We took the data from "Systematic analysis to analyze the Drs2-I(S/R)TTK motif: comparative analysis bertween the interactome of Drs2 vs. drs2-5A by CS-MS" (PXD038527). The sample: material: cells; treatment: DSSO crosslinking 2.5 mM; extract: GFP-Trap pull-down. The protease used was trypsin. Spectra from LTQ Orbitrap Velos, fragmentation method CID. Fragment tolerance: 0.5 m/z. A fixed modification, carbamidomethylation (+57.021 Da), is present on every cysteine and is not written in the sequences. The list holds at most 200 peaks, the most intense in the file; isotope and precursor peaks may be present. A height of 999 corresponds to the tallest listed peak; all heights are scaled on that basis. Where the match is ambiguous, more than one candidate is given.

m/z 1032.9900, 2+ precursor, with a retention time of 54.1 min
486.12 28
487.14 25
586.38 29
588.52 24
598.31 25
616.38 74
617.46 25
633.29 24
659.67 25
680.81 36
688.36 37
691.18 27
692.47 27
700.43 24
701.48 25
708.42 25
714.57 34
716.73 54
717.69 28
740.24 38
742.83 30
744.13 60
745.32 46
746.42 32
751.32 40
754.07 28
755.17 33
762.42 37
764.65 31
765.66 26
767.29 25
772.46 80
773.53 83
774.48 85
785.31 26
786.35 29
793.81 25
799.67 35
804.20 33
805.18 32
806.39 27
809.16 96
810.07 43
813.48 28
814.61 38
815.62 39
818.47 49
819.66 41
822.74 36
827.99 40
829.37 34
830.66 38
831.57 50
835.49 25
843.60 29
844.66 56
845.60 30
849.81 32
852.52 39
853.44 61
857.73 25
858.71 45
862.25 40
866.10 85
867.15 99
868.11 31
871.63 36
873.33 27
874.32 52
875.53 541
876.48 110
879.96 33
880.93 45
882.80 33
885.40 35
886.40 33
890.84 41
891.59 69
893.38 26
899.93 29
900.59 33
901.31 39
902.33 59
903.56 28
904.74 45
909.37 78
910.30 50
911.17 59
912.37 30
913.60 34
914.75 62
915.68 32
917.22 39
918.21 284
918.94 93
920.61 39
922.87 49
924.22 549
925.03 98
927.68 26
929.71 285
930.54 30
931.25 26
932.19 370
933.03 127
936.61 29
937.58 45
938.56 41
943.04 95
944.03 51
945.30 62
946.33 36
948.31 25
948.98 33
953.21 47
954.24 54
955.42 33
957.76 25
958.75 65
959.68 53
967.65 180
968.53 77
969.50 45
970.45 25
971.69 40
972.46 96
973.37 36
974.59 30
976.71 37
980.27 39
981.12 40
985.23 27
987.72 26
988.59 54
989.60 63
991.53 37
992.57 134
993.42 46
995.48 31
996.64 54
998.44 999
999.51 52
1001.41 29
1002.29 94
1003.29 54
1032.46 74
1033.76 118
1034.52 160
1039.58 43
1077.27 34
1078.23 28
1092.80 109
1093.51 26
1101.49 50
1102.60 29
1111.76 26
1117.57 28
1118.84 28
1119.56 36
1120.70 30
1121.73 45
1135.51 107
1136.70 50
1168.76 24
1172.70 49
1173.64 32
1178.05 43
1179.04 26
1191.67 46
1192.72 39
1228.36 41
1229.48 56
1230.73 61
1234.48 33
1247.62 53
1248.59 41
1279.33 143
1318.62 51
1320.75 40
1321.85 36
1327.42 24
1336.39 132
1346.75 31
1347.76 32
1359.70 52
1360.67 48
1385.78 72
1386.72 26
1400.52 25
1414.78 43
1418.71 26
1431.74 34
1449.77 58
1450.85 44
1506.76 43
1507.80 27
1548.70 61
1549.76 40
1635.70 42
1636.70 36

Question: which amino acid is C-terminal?
L/I, leucine or isoleucine.

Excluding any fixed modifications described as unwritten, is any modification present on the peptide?
No, none to report.

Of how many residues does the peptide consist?
It has 18 residues.

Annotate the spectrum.
835.49: y7; 616.38: b6; 1101.49: b10; 1359.70: b12; 1506.76: b13; 1635.70: b14; 875.53: b15++; 967.65: b17++; 598.31: b6-H2O; 932.19: y16++ or b16++; 617.46: b6 isotope; 1360.67: b12 isotope; 1507.80: b13 isotope; 1636.70: b14 isotope

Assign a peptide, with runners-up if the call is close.
SDDAKVEEAREEFENIAL, confident, 99%

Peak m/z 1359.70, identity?
The ion b12 accounts for m/z 1359.70: the first 12 residues (SDDAKVEEAREE), charge 1+.